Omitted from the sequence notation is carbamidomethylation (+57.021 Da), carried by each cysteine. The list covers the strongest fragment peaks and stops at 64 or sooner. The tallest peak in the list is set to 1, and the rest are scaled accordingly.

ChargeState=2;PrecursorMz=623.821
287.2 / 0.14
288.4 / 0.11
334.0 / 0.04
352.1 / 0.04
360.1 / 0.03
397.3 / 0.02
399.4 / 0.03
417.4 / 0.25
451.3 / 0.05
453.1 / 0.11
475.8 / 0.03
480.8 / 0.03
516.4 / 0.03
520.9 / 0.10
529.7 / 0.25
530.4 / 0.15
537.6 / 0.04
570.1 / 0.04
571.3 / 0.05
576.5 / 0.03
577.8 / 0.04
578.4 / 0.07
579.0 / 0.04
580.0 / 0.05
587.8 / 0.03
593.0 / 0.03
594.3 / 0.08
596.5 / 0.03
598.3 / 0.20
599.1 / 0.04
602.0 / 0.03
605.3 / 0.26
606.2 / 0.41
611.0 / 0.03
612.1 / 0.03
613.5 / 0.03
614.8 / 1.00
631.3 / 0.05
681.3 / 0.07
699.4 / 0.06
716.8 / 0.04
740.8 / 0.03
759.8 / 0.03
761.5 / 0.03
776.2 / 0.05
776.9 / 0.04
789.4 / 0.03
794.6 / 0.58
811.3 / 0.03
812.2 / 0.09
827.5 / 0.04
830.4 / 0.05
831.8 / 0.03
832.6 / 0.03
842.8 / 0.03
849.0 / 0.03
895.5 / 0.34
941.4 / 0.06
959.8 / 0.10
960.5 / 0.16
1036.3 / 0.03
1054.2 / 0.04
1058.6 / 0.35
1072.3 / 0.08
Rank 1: STYTYTLELR
Chance of being right: 99%
Mods: none; Calculated mass: 1245.6241 Da; Intensity explained: 57%; Cleavages seen: 6 of 9; Order not shown by the fragments: S1-T2, E8-R10
Peak assignments:
417.4	y3 +ELR
530.4	y4 +L
631.3	y5 +T
794.6	y6 +Y
895.5	y7 +T
1058.6	y8 +Y
529.7	y8 2+
352.1	b3 +STY
453.1	b4 +T
830.4	b7 +YTL
399.4	y3-H2O
613.5	y5-H2O
520.9	y8-H2O 2+
598.3	b5-H2O
699.4	b6-H2O
941.4	b8-H2O
614.8	prec-H2O 2+
599.1	b5-H2O isotope

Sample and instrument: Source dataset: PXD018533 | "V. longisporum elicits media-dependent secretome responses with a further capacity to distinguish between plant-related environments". Source organism: Verticillium longisporum. Proteins were digested with trypsin. Acquisition: CID on LTQ Orbitrap Velos. Expect fragment mass errors of up to 0.5 m/z.